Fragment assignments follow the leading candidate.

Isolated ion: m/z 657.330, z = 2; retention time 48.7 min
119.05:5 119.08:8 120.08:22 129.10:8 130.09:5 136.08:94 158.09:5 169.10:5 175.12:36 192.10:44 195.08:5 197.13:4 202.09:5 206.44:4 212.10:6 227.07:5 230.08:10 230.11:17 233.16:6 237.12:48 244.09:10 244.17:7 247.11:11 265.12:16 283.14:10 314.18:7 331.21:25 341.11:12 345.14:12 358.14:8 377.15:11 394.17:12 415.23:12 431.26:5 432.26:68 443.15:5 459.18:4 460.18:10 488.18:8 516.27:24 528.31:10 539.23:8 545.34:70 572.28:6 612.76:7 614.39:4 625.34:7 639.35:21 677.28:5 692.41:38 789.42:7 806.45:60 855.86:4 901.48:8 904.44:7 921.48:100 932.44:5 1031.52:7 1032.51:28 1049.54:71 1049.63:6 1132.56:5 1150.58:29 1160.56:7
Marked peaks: 175.12 [y1+], 331.21 [y3+], 432.26 [y4+], 545.34 [y5+], 692.41 [y6+], 806.45 [y7+], 921.48 [y8+], 1049.54 [y9+], 1150.58 [y10+], 265.12 [b2+], 158.09 [y1-NH3+], 314.18 [y3-NH3+], 415.23 [y4-NH3+], 528.31 [y5-NH3+], 1032.51 [y9-NH3+], 516.27 [y9-H2O++], 247.11 [b2-H2O+], 237.12 [a2+], 212.10 [internal-TQ-H2O], 230.11 [internal-TQ], 244.09 [internal-QN[Deamidated]], 345.14 [internal-TQN[Deamidated]], 358.14 [internal-QN[Deamidated]N], 377.15 [internal-N[Deamidated]NF], 459.18 [internal-TQN[Deamidated]N], 120.08 [imm. F], 136.08 [imm. Y]
First choice: YTQN[Deamidated]NFITGVR
Posterior probability: 0.99
Mods: deamidation on N4
Molecular formula: C58H88N16O19
Intensity explained: 74%
From protein: Proton-coupled zinc antiporter SLC30A9, mitochondrial (SLC30A9, Q6PML9)
Protein's organism: Homo sapiens

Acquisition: Material from Homo sapiens was analysed. Sample conditions: clinical group: histologically normal; time: adult; material: retina; extract: basic reversed-phase peptide fractionation; method: basic reversed-phase fractionation, LTQ Orbitrap Elite; fraction: 09. The digesting enzyme was trypsin. The spectra were recorded with HCD fragmentation.